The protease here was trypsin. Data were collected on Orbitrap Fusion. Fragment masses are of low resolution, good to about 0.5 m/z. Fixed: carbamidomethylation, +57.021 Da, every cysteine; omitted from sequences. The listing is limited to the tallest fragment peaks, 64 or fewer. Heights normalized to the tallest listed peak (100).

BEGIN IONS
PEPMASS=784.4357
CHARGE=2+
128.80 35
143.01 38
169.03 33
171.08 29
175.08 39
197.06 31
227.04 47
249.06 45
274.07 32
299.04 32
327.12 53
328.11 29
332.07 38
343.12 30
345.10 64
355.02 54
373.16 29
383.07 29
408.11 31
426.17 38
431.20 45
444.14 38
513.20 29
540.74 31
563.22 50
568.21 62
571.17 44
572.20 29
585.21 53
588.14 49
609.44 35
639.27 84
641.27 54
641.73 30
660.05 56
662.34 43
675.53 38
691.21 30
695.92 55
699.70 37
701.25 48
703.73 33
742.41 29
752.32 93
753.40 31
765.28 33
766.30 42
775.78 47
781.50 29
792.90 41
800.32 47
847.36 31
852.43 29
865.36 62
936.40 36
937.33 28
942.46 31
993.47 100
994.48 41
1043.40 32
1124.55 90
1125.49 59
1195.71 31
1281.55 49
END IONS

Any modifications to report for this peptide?
No modifications to list.

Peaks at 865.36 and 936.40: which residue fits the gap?
The step is 71.04; alanine (A) has residue mass 71.04 and matches it.

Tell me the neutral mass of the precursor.
Neutral mass = 2 × (m/z − 1.00728) = 1566.857 Da.

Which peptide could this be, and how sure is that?
VATTAMGALIAHVGQK (99%)

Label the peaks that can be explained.
143.01 -> a2; 171.08 -> b2; 332.07 -> y3; 373.16 -> b4; 426.17 -> b5-H2O; 431.20 -> y4; 444.14 -> b5; 568.21 -> y5; 639.27 -> y6; 752.32 -> y7; 753.40 -> y7 isotope; 865.36 -> y8; 936.40 -> y9; 993.47 -> y10; 994.48 -> y10 isotope; 1124.55 -> y11; 1125.49 -> y11 isotope; 1195.71 -> y12

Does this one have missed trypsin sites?
None present.

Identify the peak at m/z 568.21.
The peak at m/z 568.21 is y5: the last 5 residues (HVGQK), charge 1+.

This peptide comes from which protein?
Transketolase, central region (Tery_4645, Q10VV8), residues 392 to 407.

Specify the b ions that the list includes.
b2, b4 and b5.